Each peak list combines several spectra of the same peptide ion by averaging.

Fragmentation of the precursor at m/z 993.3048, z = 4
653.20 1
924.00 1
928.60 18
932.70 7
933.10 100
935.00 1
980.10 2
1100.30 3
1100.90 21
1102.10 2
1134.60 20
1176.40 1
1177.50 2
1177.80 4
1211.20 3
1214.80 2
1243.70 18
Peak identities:
1100.90  y29+++
1134.60  y30+++ +T
1177.50  y31+++ +E
1211.20  y32+++ +T
1243.70  y33+++ +P
Interpretation: ELPTETPLVSAYLKILGQEVAFININKELLQQVMK
ID confidence: 60%

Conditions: Species: Gallus gallus. Peptide fragmentation: CID. Fragment tolerance: 0.5 m/z.